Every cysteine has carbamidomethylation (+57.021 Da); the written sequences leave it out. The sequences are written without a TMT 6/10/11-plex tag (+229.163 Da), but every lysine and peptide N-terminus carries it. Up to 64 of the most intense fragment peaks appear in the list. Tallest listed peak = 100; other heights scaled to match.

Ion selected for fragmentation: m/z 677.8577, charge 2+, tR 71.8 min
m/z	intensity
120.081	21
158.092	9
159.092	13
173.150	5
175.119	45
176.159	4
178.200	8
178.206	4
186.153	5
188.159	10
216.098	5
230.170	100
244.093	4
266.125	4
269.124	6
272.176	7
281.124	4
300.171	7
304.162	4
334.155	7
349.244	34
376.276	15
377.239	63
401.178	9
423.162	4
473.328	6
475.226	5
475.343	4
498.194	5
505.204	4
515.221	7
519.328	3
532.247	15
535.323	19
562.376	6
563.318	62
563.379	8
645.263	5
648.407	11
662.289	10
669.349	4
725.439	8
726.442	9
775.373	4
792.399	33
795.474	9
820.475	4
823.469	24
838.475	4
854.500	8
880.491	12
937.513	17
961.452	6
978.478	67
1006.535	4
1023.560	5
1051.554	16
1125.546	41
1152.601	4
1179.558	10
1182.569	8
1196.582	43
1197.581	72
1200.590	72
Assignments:
whole tag	230.17
y8	978.48
b1	377.24
b2	563.32
y1	175.12
a1	349.24
y7	792.40
b4	823.47
Imm-F	120.08
a2	535.32
b6	937.51
b7	1051.55
y5	532.25
Imm-W	159.09
b5	880.49
a3	648.41
y6-NH3	662.29
a4	795.47
y3-NH3	401.18
y1-NH3	158.09
int(WL-CO)	272.18
y5-NH3	515.22
int(WL)	300.17
y8-NH3	961.45
int(NE-CO)	216.10
a7	1023.56
y4	475.23
precursor-NH3++	669.35
int(NE)	244.09
y2	304.16
y7-NH3	775.37
Proposed peptide: FWLFGGNER
Posterior probability: 99%
PTMs: only the fixed ones; Precursor mass error: -1.8 ppm; Intensity explained: 62%; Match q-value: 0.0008; Species: Mus musculus; Measured neutral mass: 1353.701 Da; Order not fixed by the main ion series: L3-F4

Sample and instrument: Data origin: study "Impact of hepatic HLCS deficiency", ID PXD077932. Organism of origin: Mus musculus. The sample: run type: fraction series; material: liver; genotype: Hlcs floxed; time: 24 h fasted; tmt mix: eGFP-injected control and iCre-injected Hlcs liver knockout; fraction: 24. The peptides result from digestion with trypsin. The spectra come from Orbitrap Fusion Lumos, and fragmentation was by HCD.